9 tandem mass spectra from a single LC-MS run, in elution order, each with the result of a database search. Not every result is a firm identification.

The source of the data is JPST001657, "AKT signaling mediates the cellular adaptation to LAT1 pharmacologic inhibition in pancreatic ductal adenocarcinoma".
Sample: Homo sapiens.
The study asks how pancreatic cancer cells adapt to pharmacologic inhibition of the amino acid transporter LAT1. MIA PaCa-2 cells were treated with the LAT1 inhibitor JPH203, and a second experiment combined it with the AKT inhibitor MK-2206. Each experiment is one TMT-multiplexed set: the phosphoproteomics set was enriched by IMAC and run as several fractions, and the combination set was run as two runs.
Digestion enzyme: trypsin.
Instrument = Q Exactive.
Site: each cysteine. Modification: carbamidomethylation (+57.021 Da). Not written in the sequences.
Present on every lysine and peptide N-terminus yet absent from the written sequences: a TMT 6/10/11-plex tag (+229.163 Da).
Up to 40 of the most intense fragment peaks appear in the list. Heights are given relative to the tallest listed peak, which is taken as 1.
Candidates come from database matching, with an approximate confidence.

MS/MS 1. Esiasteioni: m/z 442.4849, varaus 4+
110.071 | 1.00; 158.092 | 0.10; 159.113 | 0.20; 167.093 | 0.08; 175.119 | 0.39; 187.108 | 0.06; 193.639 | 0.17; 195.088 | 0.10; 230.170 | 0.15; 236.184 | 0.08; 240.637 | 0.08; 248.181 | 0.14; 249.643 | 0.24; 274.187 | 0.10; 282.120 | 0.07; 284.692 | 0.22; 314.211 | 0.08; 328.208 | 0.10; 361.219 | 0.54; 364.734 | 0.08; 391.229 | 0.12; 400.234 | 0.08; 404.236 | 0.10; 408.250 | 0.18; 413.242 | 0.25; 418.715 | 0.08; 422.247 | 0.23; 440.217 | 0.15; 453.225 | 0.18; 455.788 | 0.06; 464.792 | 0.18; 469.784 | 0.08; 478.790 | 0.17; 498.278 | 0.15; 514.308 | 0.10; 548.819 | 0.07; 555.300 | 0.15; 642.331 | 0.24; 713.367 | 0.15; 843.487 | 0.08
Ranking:
1. RLS[+79.9663]STSLASGHSVR: very likely
2. RLSS[+79.9663]TSLASGHSVR: long shot
Positional isomers that this scan does not fully resolve.
Theoretical neutral mass: 1765.9039 Da
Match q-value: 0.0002
Order not fixed by the main ion series: L2-L7
Fragment assignments, assuming the first:
imm(H): 110.071
y1-NH3: 158.092
internal SV-CO: 159.113
internal GH-CO: 167.093
y1: 175.119
internal SV: 187.108
b1(2+): 193.639
internal GH: 195.088
cleaved tag: 230.170
y4-H2O(2+): 240.637
y4(2+): 249.643
y2: 274.187
internal SGH: 282.120
b3-H3PO4(2+): 284.692
b4-H3PO4(2+): 328.208
y3: 361.219
b5-H2O(2+): 418.715
b6-H3PO4(2+): 422.247
b7-H3PO4(2+): 478.790
y4: 498.278
b8-H3PO4(2+): 514.308
y5: 555.300
y6: 642.331
y7: 713.367
b6-H3PO4: 843.487

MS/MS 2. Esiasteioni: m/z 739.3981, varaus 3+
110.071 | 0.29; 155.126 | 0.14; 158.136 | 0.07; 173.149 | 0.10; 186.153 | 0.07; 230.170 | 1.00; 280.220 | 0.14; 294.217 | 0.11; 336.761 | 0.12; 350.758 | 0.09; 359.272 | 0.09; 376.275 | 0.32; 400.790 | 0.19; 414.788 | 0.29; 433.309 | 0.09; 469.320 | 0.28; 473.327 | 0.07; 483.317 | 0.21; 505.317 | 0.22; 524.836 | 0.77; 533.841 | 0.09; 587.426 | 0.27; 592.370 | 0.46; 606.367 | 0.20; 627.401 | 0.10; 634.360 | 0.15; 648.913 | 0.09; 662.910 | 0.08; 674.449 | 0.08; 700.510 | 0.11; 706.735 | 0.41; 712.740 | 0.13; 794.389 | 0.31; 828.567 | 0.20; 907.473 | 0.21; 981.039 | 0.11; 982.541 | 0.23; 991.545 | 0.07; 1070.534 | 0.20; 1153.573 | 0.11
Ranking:
1. KLQHT[+79.9663]YLCEEK: near certain
Theoretical neutral mass: 2215.1681 Da
Order not fixed by the main ion series: none
Fragment assignments:
imm(H): 110.071
cleaved tag: 230.170
b1(2+): 294.217
b2(2+): 350.758
y1: 376.275
b3(2+): 414.788
b4(2+): 483.317
y2: 505.317
b5-H3PO4(2+): 524.836
b1: 587.426
b6-H3PO4(2+): 606.367
y3: 634.360
b7-H3PO4(2+): 662.910
b2: 700.510
p-H3PO4(3+): 706.735
y4: 794.389
b3: 828.567
y5: 907.473
y6: 1070.534
y7-H3PO4: 1153.573

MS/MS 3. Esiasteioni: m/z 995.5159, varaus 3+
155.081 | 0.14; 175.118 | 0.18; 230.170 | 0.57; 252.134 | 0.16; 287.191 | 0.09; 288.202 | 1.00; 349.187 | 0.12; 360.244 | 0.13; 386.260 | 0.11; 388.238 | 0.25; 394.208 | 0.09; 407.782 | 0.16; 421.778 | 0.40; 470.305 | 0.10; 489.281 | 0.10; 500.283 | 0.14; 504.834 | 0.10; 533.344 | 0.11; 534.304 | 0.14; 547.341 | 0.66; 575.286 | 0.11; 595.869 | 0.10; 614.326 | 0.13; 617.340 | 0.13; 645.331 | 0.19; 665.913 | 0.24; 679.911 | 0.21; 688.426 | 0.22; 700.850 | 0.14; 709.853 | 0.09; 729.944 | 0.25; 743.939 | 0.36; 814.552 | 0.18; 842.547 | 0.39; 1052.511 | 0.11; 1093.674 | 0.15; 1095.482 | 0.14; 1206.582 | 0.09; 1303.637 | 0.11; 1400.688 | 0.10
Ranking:
1. GTPKPPGPPAQPPGPPNASS[+79.9663]NPDLR: toss-up
2. GTPKPPGPPAQPPGPPNAS[+79.9663]SNPDLR: toss-up
Positional isomers that this scan does not fully resolve.
Fragment assignments, assuming the first:
internal PG: 155.081
y1: 175.118
cleaved tag: 230.170
internal PPG: 252.134
b1: 287.191
y2: 288.202
internal PPGP: 349.187
a2: 360.244
b2: 388.238
internal PPAQ: 394.208
b4(2+): 421.778
b5(2+): 470.305
y4: 500.283
b7(2+): 547.341
y11-H3PO4(2+): 575.286
b8(2+): 595.869
y5: 614.326
b10(2+): 679.911
y14-H3PO4(2+): 700.850
b11(2+): 743.939
a4: 814.552
b4: 842.547
y10-H3PO4: 1052.511
b7: 1093.674
y12-H3PO4: 1206.582
y13-H3PO4: 1303.637
y14-H3PO4: 1400.688

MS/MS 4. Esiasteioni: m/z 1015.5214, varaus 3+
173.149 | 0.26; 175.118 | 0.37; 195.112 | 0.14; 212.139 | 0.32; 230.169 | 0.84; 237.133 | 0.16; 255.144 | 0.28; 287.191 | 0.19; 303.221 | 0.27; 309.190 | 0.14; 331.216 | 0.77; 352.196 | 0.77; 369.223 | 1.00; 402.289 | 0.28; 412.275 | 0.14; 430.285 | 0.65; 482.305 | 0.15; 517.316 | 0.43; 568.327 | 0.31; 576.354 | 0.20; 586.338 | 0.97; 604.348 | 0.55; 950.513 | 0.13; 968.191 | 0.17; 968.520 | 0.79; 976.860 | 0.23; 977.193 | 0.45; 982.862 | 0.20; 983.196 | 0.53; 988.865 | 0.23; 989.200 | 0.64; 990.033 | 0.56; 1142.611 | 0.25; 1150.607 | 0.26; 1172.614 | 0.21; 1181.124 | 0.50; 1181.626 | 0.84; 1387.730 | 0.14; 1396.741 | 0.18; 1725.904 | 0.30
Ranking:
1. TVSSPPTS[+79.9663]PRPGSAATVSASTSNIIPPR: likely
2. TVSS[+79.9663]PPTSPRPGSAATVSASTSNIIPPR: long shot
Positional isomers that this scan does not fully resolve.
Fragment assignments, assuming the first:
y1: 175.118
internal PP: 195.112
cleaved tag: 230.169
y2-NH3: 255.144
a1: 303.221
b1: 331.216
y3-NH3: 352.196
y3: 369.223
a2: 402.289
b2-H2O: 412.275
b2: 430.285
y4: 482.305
b3: 517.316
a4: 576.354
b4-H2O: 586.338
b4: 604.348
b8-H3PO4: 968.520
p-H3PO4(3+): 982.862
p-H3PO4(3+) M+1: 983.196
y20(2+): 990.033
y11: 1142.611
y14-NH3: 1396.741
y18: 1725.904

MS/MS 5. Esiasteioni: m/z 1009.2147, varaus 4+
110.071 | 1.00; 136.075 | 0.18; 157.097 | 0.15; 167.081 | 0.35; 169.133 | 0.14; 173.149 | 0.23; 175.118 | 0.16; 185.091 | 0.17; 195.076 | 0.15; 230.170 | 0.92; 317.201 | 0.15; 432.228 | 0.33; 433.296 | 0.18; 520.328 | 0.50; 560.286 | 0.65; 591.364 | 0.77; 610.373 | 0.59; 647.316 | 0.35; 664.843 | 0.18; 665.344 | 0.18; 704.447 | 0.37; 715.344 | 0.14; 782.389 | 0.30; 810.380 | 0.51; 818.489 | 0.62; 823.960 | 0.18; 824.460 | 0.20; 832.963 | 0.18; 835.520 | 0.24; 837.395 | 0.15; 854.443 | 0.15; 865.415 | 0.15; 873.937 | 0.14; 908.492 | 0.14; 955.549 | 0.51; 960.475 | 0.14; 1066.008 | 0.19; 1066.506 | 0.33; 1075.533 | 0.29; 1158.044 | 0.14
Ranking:
1. SQDSYPVS[+79.9663]PRPFSSPSMS[+79.9663]PSHGM[+15.9949]NIHNLASGK: toss-up
2. SQDSYPVS[+79.9663]PRPFSS[+79.9663]PSMSPSHGM[+15.9949]NIHNLASGK: long shot
3. SQDSYPVS[+79.9663]PRPFSSPS[+79.9663]MSPSHGM[+15.9949]NIHNLASGK: long shot
Positional isomers that this scan does not fully resolve.
Fragment assignments, assuming the first:
imm(H): 110.071
imm(Y): 136.075
internal SP-CO: 157.097
internal SP-H2O: 167.081
internal SP: 185.091
cleaved tag: 230.170
b1: 317.201
y2: 433.296
y3: 520.328
b3: 560.286
y4: 591.364
b4: 647.316
b10-H3PO4(2+): 664.843
b10-H3PO4(2+) M+1: 665.344
y5: 704.447
a5: 782.389
b5: 810.380
y6: 818.489
y14(2+): 854.443
b14-H3PO4(2+): 873.937
y7: 955.549

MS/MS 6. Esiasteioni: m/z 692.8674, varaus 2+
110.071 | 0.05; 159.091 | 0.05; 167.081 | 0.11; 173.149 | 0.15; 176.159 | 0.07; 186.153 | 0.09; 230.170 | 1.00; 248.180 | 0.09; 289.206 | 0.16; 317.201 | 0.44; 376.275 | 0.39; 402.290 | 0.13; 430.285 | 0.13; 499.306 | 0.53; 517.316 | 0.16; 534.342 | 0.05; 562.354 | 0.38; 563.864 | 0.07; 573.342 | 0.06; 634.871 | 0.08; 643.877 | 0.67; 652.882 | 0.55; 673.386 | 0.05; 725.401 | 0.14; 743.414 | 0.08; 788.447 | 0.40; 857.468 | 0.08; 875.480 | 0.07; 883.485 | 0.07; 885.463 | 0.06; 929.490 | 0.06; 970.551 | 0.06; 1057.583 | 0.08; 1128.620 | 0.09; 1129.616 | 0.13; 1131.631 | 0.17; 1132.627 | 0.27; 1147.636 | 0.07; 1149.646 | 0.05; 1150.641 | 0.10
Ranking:
1. SIS[+79.9663]PEWK: near certain
Theoretical neutral mass: 1383.7205 Da
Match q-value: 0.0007
Order not fixed by the main ion series: P4-E5
Fragment assignments:
imm(W): 159.091
cleaved tag: 230.170
a1: 289.206
b1: 317.201
y1: 376.275
a2: 402.290
b2: 430.285
b3-H3PO4: 499.306
y2: 562.354
p-H3PO4(2+): 643.877
y3-H2O: 673.386
b5-H3PO4: 725.401
y4: 788.447
y5-H3PO4: 857.468
y6-H3PO4: 970.551

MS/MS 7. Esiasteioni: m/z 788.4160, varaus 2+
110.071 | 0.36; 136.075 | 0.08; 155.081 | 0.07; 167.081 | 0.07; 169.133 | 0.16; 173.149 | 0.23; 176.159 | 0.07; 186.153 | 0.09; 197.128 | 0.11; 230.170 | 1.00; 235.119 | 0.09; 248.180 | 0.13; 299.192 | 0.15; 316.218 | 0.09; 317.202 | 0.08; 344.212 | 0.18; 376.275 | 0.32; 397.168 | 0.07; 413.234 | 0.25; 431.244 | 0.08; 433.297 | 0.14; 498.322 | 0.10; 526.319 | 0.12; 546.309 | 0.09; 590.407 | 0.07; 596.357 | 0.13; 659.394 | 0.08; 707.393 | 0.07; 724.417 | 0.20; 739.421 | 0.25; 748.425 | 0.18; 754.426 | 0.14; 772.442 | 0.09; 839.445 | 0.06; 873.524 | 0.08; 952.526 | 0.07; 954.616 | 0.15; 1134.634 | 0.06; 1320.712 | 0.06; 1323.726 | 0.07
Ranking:
1. NS[+79.9663]ILDQYGK: near certain
Theoretical neutral mass: 1574.8111 Da
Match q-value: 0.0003
Order not fixed by the main ion series: S2-I3
Fragment assignments:
imm(Y): 136.075
cleaved tag: 230.170
a1: 316.218
b1: 344.212
y1: 376.275
b2-H3PO4: 413.234
y2: 433.297
b3-H3PO4: 526.319
y3: 596.357
y4-NH3: 707.393
y4: 724.417
p-H3PO4(2+): 739.421
b5-H3PO4: 754.426
y5: 839.445
y6: 952.526
y8-H3PO4: 1134.634

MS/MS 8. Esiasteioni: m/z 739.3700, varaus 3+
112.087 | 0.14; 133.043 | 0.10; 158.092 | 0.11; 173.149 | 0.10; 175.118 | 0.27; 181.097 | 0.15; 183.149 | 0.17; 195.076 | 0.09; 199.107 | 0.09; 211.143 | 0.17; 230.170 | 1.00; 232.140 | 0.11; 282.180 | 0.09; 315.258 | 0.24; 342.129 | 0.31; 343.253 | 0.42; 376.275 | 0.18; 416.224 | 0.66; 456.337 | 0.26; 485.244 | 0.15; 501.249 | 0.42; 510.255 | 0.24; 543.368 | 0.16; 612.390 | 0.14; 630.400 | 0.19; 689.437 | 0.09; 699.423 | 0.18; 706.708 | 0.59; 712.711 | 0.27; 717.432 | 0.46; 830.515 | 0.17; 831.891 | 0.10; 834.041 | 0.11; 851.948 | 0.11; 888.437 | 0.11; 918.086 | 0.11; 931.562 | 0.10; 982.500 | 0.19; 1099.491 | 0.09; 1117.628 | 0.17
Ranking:
1. LLSSSLTADCSLRS[+79.9663]PSGR: near certain
Theoretical neutral mass: 2215.0871 Da
Order not fixed by the main ion series: A8-D9, C10-S14, P15-S16
Fragment assignments:
imm(R-NH3): 112.087
imm(C(cam)): 133.043
y1-NH3: 158.092
y1: 175.118
cleaved tag: 230.170
y2: 232.140
a1: 315.258
b1: 343.253
y4: 416.224
b2: 456.337
y5-H3PO4: 485.244
y9-H3PO4(2+): 501.249
b3: 543.368
b4-H2O: 612.390
b4: 630.400
a5: 689.437
b5-H2O: 699.423
p-H3PO4(3+): 706.708
b5: 717.432
b6: 830.515
y16-H3PO4(2+): 831.891
b14-H3PO4(2+): 851.948
y17-H3PO4(2+): 888.437
b7: 931.562
b9: 1117.628

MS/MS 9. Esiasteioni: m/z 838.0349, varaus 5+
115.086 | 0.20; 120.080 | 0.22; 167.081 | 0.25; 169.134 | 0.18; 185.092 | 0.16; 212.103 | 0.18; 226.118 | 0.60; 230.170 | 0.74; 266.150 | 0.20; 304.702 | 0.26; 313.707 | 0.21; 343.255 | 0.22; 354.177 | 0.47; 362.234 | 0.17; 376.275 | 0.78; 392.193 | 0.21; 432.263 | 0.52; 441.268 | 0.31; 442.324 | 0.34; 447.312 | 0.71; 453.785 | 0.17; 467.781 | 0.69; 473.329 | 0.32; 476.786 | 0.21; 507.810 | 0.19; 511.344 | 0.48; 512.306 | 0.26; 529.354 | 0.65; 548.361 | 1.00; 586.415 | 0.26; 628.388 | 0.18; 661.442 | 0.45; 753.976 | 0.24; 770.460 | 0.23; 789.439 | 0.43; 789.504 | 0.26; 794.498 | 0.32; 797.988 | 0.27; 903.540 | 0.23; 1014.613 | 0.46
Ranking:
1. LVSPPASAAASS[+79.9663]PSSSPSPQPVSELDLSSEPQQLTAK: long shot
2. LVSPPASAAASSPSSS[+79.9663]PSPQPVSELDLSSEPQQLTAK: long shot
3. LVSPPASAAASSPSSSPS[+79.9663]PQPVSELDLSSEPQQLTAK: long shot
4. LVSPPASAAAS[+79.9663]SPSSSPSPQPVSELDLSSEPQQLTAK: long shot
Positional isomers that this scan does not fully resolve.
Fragment assignments, assuming the first:
internal SP-H2O: 167.081
internal SP: 185.092
internal PQ: 226.118
cleaved tag: 230.170
internal PPA: 266.150
b1: 343.255
internal PQQ: 354.177
y1: 376.275
b2: 442.324
y2: 447.312
y7(2+): 507.810
b3-H2O: 511.344
b3: 529.354
y3: 548.361
y4: 661.442
y5: 789.504
b6: 794.498
y7: 1014.613